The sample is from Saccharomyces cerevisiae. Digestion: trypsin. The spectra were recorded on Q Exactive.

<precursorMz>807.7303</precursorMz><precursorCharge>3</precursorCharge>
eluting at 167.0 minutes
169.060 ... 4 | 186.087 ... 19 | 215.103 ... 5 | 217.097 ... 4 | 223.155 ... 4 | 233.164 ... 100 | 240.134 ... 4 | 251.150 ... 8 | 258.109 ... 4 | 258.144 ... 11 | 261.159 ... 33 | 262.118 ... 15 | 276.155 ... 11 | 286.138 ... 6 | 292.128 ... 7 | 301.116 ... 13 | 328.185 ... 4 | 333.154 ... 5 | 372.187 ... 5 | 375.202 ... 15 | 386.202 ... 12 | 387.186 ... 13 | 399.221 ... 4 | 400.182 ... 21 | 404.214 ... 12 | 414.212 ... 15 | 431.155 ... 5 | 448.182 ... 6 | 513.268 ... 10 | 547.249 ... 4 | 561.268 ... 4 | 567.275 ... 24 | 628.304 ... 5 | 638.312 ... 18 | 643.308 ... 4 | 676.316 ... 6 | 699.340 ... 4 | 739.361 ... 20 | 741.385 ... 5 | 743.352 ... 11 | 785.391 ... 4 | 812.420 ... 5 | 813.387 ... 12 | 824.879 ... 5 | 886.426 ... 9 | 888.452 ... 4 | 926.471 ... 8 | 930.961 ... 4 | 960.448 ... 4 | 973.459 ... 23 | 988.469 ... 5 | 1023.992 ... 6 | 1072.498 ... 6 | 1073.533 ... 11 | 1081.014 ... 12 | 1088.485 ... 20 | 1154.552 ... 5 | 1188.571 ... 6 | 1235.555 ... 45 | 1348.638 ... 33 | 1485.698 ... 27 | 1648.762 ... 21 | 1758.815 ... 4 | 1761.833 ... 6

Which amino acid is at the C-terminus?
Lysine, K.

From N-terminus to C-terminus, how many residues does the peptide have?
Residues: 20.

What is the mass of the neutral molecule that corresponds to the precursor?
The calculation (m/z − 1.00728) × 3 returns 2420.169 Da.

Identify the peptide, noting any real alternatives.
IFNADVIYHLFDSFTAYQEK
Est. probability: 99%

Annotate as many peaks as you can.
233.164 [a2], 1235.555 [y10], 261.159 [b2], 1348.638 [y11], 1485.698 [y12], 567.275 [y4], 973.459 [y8], 1648.762 [y13], 400.182 [int. NADV], 739.361 [y6], 1088.485 [y9], 186.087 [int. NA], 638.312 [y5], 262.118 [int. FN], 375.202 [b3], 414.212 [int. IYH], 301.116 [int. NAD], 387.186 [y3-NH3], 404.214 [y3], 386.202 [y3-H2O], 1081.014 [y18++], 258.144 [y2-H2O], 276.155 [y2], 743.352 [y12++], 1073.533 [b9], 886.426 [y7], 251.150 [int. HL], 292.128 [int. YQ], 448.182 [int. FNAD], 1023.992 [y17++], 286.138 [int. ADV], 1761.833 [y14], 1072.498 [y18-NH3++], 824.879 [y13++], 333.154 [int. FNA], 1154.552 [y19++], 988.469 [y16++], 215.103 [int. DV], 399.221 [int. ADVI], 930.961 [y15++], 223.155 [int. HL-CO], 328.185 [int. DVI], 258.109 [int. QE], 643.308 [b6-NH3], 561.268 [b5]

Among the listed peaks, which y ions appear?
y2, y3, y4, y5, y6, y7, y8, y9, y10, y11, y12, y13, y14, y15, y16, y17, y18 and y19.

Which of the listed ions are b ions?
b2, b3, b5 and b9.

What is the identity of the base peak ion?
m/z 233.164 represents a2, namely the first 2 residues (IF), charge 1+, minus CO.